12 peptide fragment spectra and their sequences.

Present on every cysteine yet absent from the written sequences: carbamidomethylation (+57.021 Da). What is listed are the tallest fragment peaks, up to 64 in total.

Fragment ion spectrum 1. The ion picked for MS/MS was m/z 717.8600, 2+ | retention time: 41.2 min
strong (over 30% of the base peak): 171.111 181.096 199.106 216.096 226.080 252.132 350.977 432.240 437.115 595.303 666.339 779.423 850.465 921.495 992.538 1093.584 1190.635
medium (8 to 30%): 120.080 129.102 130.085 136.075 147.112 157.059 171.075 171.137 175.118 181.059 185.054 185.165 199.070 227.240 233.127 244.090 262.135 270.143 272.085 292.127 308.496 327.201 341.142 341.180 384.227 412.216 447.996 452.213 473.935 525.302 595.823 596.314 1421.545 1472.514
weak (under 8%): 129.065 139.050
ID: NEPTAAAIAYGLDK isolated at M+1 (90%)
Calculated monoisotopic mass: 1432.7198 Da
Peaks accounted for: y1-H2O (129.102); y1-NH3 (130.085); Y immonium (136.075); y1 (147.112); GL internal (171.111); PT-H2O internal (181.096); PT internal (199.106); a2 (216.096); b2-H2O (226.080); b2 (244.090); PTA-H2O internal (252.132); y2 (262.135); PTA internal (270.143); AYG internal (292.127); AAAI internal (327.201); b3 (341.142); PTAA internal (341.180); PTAAA internal (412.216); y4 (432.240); PTAAAI internal (525.302); y5 (595.303); y12 2+ (595.823); y6 (666.339); y7 (779.423); y8 (850.465); y9 (921.495); y10 (992.538); y11 (1093.584); y12 (1190.635)

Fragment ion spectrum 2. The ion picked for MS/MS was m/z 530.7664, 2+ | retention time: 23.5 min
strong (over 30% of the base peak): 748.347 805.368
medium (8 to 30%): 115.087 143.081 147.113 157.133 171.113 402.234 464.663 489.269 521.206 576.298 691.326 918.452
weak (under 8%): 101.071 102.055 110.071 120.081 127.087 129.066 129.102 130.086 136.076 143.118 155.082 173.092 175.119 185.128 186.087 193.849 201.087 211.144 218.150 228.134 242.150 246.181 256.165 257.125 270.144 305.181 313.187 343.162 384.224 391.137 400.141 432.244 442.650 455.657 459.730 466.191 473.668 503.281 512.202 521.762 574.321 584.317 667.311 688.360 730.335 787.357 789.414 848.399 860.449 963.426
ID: AALGGN(deam)SSPSAK (99%)
Calculated monoisotopic mass: 1059.5197 Da
Peaks accounted for: a2 (115.087); y1-H2O (129.102); y1-NH3 (130.086); b2 (143.081); LG-CO internal (143.118); y1 (147.113); AL-CO internal (157.133); LG internal (171.113); AL internal (185.128); y2 (218.150); LGG internal (228.134); ALG internal (242.150); b3 (256.165); y3 (305.181); b4 (313.187); LGGN(deam) internal (343.162); y4-H2O (384.224); y4 (402.234); y10 2+ (459.730); y5 (489.269); p-H2O 2+ (521.762); y6 (576.298); y7 (691.326); y8-H2O (730.335); y8 (748.347); y9-H2O (787.357); y9 (805.368); y10 (918.452)

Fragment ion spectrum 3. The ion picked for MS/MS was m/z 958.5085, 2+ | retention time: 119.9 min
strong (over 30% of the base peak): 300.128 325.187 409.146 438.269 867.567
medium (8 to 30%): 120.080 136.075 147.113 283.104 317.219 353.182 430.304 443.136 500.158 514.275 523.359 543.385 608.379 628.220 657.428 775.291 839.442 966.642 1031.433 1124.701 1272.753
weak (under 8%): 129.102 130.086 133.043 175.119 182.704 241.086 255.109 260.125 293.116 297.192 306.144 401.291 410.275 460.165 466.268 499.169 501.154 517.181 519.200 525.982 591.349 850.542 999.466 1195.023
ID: QGGGCGQFSAVPLNLIGLK (99%)
Calculated monoisotopic mass: 1914.9986 Da
Peaks accounted for: F immonium (120.080); y1-H2O (129.102); y1-NH3 (130.086); C(cam) immonium (133.043); y1 (147.113); b4-NH3 (283.104); b4 (300.128); FSA internal (306.144); y3 (317.219); PLN internal (325.187); y4 (430.304); PLNL internal (438.269); b5-NH3 (443.136); b5 (460.165); b6-H2O (499.169); b6-NH3 (500.158); b6 (517.181); y5 (543.385); PLNLIG internal (608.379); b7-NH3 (628.220); y6 (657.428); b8-NH3 (775.291); y8-NH3 (850.542); y8 (867.567); y9 (966.642); b11-H2O (1031.433); y11 (1124.701)

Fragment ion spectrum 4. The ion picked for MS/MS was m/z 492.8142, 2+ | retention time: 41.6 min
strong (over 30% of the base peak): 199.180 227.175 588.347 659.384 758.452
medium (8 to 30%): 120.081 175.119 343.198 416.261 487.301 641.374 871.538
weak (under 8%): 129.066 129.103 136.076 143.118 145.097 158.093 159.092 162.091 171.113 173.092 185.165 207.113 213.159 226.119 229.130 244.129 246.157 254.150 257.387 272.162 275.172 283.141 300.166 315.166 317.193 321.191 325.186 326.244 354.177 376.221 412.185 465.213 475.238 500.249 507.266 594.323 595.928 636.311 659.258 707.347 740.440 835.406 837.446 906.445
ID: ILVATAVAAR (99%)
Calculated monoisotopic mass: 983.6128 Da
Peaks accounted for: VA-CO internal (143.118); AT-CO internal (145.097); y1-NH3 (158.093); VA internal (171.113); AT internal (173.092); y1 (175.119); LV-CO internal (185.165); a2 (199.180); LV internal (213.159); ATA-H2O internal (226.119); b2 (227.175); y2-NH3 (229.130); ATA internal (244.129); y2 (246.157); VAT-H2O internal (254.150); VAT internal (272.162); y3-NH3 (300.166); y3 (317.193); y7-H2O 2+ (321.191); b3 (326.244); VATA internal (343.198); y4 (416.261); y5 (487.301); y6 (588.347); y7-H2O (641.374); y7 (659.384); y8-H2O (740.440); y8 (758.452); y9 (871.538)

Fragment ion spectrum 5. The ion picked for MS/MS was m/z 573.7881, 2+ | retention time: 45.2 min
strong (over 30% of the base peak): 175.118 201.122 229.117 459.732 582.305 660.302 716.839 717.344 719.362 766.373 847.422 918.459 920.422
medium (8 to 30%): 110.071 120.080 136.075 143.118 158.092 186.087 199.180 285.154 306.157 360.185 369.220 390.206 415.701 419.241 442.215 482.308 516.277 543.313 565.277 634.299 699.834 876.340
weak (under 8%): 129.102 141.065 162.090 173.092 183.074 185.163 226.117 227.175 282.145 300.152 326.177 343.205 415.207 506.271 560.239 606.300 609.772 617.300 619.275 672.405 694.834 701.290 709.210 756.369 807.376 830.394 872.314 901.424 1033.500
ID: DLAQHYLMR (99%)
Calculated monoisotopic mass: 1145.5652 Da
Peaks accounted for: H immonium (110.071); Y immonium (136.075); y1-NH3 (158.092); y1 (175.118); a2 (201.122); b2 (229.117); b3-H2O (282.145); b3 (300.152); y2 (306.157); y5 2+ (360.185); y6-NH3 2+ (415.701); y3 (419.241); y7 2+ (459.732); y8 2+ (516.277); y4 (582.305); y5 (719.362); y6-NH3 (830.394); y6 (847.422); y7-NH3 (901.424); y7 (918.459)

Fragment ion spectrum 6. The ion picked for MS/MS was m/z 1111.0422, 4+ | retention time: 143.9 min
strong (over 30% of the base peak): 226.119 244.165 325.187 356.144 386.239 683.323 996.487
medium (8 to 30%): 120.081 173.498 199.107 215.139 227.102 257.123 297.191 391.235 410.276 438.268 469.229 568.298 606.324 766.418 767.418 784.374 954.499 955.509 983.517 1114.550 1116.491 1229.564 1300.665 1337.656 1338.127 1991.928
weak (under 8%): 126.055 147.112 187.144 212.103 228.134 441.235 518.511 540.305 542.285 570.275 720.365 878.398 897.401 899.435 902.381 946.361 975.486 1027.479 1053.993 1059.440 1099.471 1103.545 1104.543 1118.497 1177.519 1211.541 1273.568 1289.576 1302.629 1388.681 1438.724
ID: AMQQADDWLGIPQVITPEEIVDPNVDEHSVMTYLSQFPK (90%)
Calculated monoisotopic mass: 4440.1294 Da
Peaks accounted for: F immonium (120.081); y1 (147.112); y2 (244.165); PQV internal (325.187); PEE internal (356.144); y3 (391.235); IPQV internal (438.268); ITPE internal (441.235); PEEI internal (469.229); PEEIV internal (568.298); y5 (606.324); PEEIVD internal (683.323); b8 (946.361); y8 (983.517); y17 2+ (996.487); y18 2+ (1053.993); b9 (1059.440); b10-NH3 (1099.471); y19 2+ (1103.545); y9 (1114.550); b10 (1116.491); b11-H2O (1211.541); b11 (1229.564); y11 (1300.665); y23 2+ (1337.656); y17 (1991.928)

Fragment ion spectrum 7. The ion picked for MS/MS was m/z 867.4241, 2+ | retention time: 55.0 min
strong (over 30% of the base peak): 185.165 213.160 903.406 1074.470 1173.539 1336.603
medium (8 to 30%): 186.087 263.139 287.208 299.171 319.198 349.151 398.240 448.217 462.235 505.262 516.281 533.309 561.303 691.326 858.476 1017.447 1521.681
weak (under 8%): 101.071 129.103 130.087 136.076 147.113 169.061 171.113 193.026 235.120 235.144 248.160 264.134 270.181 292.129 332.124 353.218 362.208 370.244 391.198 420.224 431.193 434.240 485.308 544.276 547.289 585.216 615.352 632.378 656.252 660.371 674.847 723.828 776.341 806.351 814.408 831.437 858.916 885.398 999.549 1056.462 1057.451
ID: VLGQYVGNPDGEGEATK (99%)
Calculated monoisotopic mass: 1732.8268 Da
Peaks accounted for: Q immonium (101.071); y1-H2O (129.103); y1-NH3 (130.087); Y immonium (136.076); y1 (147.113); LG internal (171.113); a2 (185.165); GQ internal (186.087); b2 (213.160); YV-CO internal (235.144); y2 (248.160); YV internal (263.139); QY-CO internal (264.134); b3 (270.181); QY internal (292.129); LGQ internal (299.171); y3 (319.198); GQY internal (349.151); a4 (370.244); QYV internal (391.198); b4 (398.240); GQYV internal (448.217); LGQY internal (462.235); y5 (505.262); a5 (533.309); b5-NH3 (544.276); b5 (561.303); PDGEGE internal (585.216); a6 (632.378); b6 (660.371); y7 (691.326); y14-H2O 2+ (723.828); y8 (806.351); b8-NH3 (814.408); b8 (831.437); y9-H2O (885.398); y9 (903.406); y10 (1017.447); y11-H2O (1056.462); y11-NH3 (1057.451); y11 (1074.470); y12 (1173.539); y13 (1336.603); y15 (1521.681)

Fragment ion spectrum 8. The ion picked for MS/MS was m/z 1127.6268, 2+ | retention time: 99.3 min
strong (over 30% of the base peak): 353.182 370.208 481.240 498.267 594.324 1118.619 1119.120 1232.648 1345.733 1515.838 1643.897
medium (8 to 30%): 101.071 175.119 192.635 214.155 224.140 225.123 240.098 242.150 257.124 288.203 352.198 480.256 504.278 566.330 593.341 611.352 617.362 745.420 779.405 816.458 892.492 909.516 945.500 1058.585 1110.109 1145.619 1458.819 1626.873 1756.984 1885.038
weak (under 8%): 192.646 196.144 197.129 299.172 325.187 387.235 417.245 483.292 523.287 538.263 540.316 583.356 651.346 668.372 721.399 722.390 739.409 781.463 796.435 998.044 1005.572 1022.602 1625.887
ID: QLQQIQGLISSIEAQLSELR (99%)
Calculated monoisotopic mass: 2253.2329 Da
Peaks accounted for: a1 (101.071); y1 (175.119); a2 (214.155); b2-H2O (224.140); b2-NH3 (225.123); b2 (242.150); QQ internal (257.124); y2 (288.203); IQG internal (299.172); b3-H2O (352.198); b3-NH3 (353.182); b3 (370.208); y3 (417.245); b4-H2O (480.256); b4-NH3 (481.240); LQQI internal (483.292); b4 (498.267); y4 (504.278); a5 (583.356); b5-H2O (593.341); b5-NH3 (594.324); b5 (611.352); y5 (617.362); b6-H2O (721.399); b6-NH3 (722.390); b6 (739.409); y6 (745.420); b7-NH3 (779.405); b7 (796.435); y7 (816.458); b8-NH3 (892.492); b8 (909.516); y8 (945.500); y18-H2O 2+ (998.044); b9-NH3 (1005.572); b9 (1022.602); y9 (1058.585); p-H2O 2+ (1118.619); p-NH3 2+ (1119.120); y10 (1145.619); y11 (1232.648); y12 (1345.733); y13 (1458.819); y14 (1515.838); y15-H2O (1625.887); y15-NH3 (1626.873); y15 (1643.897); y16 (1756.984); y17 (1885.038)

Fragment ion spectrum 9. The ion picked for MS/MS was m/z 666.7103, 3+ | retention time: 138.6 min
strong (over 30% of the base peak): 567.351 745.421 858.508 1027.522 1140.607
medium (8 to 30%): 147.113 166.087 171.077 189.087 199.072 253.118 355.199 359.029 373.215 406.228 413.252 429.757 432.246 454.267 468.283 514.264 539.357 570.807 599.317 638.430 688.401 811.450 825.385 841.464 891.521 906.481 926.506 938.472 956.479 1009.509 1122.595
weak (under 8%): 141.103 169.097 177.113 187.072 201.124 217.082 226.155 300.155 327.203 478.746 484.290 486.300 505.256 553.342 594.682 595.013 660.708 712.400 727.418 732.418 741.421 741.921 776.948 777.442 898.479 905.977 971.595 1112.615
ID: ESPERPFLAILGGAKVADK (90%)
Calculated monoisotopic mass: 1997.0946 Da
Peaks accounted for: y1 (147.113); AD internal (187.072); a2 (189.087); b2-H2O (199.072); b2 (217.082); y8 2+ (373.215); y9 2+ (429.757); y4 (432.246); b8 2+ (478.746); y10 2+ (486.300); b9-H2O 2+ (505.256); b9 2+ (514.264); b10 2+ (570.807); y17 3+ (594.682); y17 3+ iso1 (595.013); p-H2O 3+ (660.708); y7 (688.401); y8-H2O (727.418); y8 (745.421); b7-H2O (825.385); y9 (858.508); y17 2+ (891.521); b18 2+ (926.506); b8-H2O (938.472); b8 (956.479); y10 (971.595); b9-H2O (1009.509); b9 (1027.522); a10 (1112.615); b10-H2O (1122.595); b10 (1140.607)

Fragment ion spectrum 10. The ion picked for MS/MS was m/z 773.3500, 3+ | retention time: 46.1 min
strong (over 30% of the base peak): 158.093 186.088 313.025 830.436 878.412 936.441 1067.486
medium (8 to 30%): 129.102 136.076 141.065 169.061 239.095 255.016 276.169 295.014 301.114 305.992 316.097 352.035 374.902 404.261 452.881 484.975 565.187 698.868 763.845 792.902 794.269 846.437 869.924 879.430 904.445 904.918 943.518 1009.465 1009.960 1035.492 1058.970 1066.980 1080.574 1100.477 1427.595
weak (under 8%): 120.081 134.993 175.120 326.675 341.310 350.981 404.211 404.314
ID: NADFDGDEM(ox)NLHLPQSLETR (90%)
Calculated monoisotopic mass: 2317.0281 Da
Peaks accounted for: F immonium (120.081); a2 (158.093); b2-NH3 (169.061); y1 (175.120); b2 (186.088); y2 (276.169); b3 (301.114); y7 (830.436); y15 2+ (878.412); y8 (943.518); y17 2+ (1009.465); y17 2+ iso1 (1009.960); y18 2+ (1066.980); y18 2+ iso1 (1067.486); y9 (1080.574)

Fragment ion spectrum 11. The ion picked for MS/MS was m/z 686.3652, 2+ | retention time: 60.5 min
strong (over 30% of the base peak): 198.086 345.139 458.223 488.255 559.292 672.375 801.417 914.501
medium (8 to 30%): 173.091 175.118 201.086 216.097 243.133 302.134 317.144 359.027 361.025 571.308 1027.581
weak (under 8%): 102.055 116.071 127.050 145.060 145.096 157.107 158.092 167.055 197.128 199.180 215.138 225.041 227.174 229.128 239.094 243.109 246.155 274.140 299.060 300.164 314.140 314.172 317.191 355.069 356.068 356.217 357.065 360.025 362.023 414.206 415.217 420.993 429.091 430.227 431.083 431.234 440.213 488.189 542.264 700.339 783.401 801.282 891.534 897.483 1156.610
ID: (carb)-TAEILELAGNAAR (99%)
Calculated monoisotopic mass: 1370.7154 Da
Peaks accounted for: E immonium (102.055); b1 (145.060); y1-H2O (157.107); y1-NH3 (158.092); AE-CO internal (173.091); y1 (175.118); b2-H2O (198.086); IL-CO internal (199.180); AE internal (201.086); EI-CO internal (215.138); b2 (216.097); IL internal (227.174); y2-NH3 (229.128); AGN internal (243.109); EI internal (243.133); y2 (246.155); y3-NH3 (300.164); a3 (317.144); y3 (317.191); b3 (345.139); EIL internal (356.217); y4-NH3 (414.206); a4 (430.227); y4 (431.234); b4-H2O (440.213); b4 (458.223); y5 (488.255); y6-NH3 (542.264); y6 (559.292); b5 (571.308); y7 (672.375); y8-H2O (783.401); y8 (801.417); y9-NH3 (897.483); y9 (914.501); y10 (1027.581)

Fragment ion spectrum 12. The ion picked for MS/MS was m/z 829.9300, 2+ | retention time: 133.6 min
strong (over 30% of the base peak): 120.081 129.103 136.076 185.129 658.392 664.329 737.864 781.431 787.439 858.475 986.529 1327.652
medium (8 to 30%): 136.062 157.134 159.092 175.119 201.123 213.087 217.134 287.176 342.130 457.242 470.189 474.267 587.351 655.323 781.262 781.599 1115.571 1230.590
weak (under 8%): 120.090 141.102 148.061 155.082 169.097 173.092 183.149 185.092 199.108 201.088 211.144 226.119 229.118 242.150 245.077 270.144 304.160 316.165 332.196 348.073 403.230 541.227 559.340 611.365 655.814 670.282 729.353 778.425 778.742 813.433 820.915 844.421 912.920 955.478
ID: IAFPDEQAEALAVER (99%)
Calculated monoisotopic mass: 1657.8312 Da
Peaks accounted for: F immonium (120.081); a2 (157.134); AE-CO internal (173.092); y1 (175.119); PD-CO internal (185.092); b2 (185.129); AE internal (201.088); VE-CO internal (201.123); PD internal (213.087); VE internal (229.118); DE internal (245.077); y2 (304.160); AFP internal (316.165); b3 (332.196); PDE internal (342.130); y3 (403.230); y4-NH3 (457.242); PDEQ internal (470.189); y4 (474.267); PDEQA internal (541.227); y5 (587.351); y12-H2O 2+ (655.323); y12-NH3 2+ (655.814); y6 (658.392); y12 2+ (664.329); y13-NH3 2+ (729.353); y13 2+ (737.864); y7 (787.439); p-H2O 2+ (820.915); y8 (858.475); y9 (986.529); y10 (1115.571); y11 (1230.590); y12 (1327.652)

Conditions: Biological source: Homo sapiens. Peptides were fragmented with HCD.